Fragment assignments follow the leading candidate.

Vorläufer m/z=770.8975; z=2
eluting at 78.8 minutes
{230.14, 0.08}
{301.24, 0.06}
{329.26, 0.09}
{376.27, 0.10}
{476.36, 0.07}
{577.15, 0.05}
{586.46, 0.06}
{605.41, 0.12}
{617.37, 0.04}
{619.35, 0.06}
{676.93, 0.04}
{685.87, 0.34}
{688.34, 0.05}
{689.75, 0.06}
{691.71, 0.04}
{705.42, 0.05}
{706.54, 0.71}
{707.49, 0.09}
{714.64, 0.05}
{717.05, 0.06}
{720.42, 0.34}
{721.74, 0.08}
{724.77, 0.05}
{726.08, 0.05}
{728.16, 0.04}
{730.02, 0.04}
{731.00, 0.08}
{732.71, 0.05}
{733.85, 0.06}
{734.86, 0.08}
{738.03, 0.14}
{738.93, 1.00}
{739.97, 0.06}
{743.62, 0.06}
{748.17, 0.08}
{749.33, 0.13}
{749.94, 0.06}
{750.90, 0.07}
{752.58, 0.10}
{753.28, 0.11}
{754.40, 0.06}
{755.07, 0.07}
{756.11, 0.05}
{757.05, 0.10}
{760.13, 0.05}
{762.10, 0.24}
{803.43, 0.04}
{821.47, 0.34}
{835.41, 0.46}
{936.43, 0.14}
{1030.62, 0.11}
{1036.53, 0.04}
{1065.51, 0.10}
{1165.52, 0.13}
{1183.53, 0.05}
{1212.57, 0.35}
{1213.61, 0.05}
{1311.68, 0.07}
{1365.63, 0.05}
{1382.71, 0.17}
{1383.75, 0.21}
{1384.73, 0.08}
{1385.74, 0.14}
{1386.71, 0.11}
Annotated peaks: 376.27 is y1 | 619.35 is y3 | 706.54 is y4 | 821.47 is y5 | 936.43 is y6 | 1065.51 is y7 | 1212.57 is y8 | 329.26 is b1 | 476.36 is b2 | 605.41 is b3 | 720.42 is b4 | 835.41 is b5 | 1036.53 is b7 | 1165.52 is b8 | 688.34 is y4-H2O | 803.43 is y5-H2O | 301.24 is a1 | 762.10 is parent-H2O++ | 707.49 is y4 M+1 | 1213.61 is y8 M+1
Assignment: [TMT6plex]-VFEDN[Deamidated]SNEK[TMT6plex]
Confidence: 0.99
Alternatives: none close
Elemental formula: C61[13C]8H107N13[15N]2O24
Monoisotopic mass: 1539.7822 Da
Matched intensity: 44%
Cleavages seen: 8 of 8
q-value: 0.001
Species: Mus musculus
Precursor neutral mass: 1539.780 Da
Order not fixed by the main ion series: none

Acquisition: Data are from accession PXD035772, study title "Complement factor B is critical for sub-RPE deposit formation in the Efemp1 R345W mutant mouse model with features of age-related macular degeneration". Organism(s): Mus musculus. Whole eyes minus lens; reduction, alkylation, ethanol-chloroform precipitation, trypsin digestion, TMT11 labelling, pooled, high-pH reversed-phase fractionation into 12 fractions, SPS-MS3 on Orbitrap Fusion Lumos. The digesting enzyme was trypsin. Spectra were acquired by CID fragmentation; the instrument was Orbitrap Fusion Lumos. Fragment m/z values are accurate only to about 0.5.